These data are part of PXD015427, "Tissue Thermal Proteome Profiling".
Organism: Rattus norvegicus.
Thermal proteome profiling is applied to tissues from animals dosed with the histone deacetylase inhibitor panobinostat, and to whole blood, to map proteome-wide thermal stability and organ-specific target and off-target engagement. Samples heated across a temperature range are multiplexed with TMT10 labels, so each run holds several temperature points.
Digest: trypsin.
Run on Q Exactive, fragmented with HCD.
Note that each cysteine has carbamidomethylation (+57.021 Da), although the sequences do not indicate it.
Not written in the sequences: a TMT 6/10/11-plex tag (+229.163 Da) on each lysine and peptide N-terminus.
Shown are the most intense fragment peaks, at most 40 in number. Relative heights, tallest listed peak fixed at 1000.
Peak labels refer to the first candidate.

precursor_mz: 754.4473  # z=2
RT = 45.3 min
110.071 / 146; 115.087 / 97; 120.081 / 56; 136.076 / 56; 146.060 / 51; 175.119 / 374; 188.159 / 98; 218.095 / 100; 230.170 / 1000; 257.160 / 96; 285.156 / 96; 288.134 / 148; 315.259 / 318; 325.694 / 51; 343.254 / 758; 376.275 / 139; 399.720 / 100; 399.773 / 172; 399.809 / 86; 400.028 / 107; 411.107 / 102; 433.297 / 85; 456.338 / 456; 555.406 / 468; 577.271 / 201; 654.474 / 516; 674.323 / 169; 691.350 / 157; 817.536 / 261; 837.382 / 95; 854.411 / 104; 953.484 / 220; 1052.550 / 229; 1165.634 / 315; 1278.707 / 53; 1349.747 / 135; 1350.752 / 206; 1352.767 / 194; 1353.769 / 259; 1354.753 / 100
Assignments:
imm. Y 136.076
y1 175.119
whole tag 230.170
internal-PW(+3.99) 288.134
a1 315.259
b1 343.254
b2 456.338
b3 555.406
y4-NH3 577.271
b4 654.474
y5-NH3 674.323
y5 691.350
b5 817.536
y6-NH3 837.382
y6 854.411
y7 953.484
y8 1052.550
y9 1165.634
Potential peptides:
- LLVVYPW(+3.99)TQR, 0.85
Chemical formula: C69[13C]4H115N16[15N]O17 | Theoretical neutral mass: 1506.8761 Da | Error: +2.6 ppm | Share of listed intensity explained: 70% | Measured neutral mass: 1506.880 Da | Residues whose order the peaks leave open: P6-Q9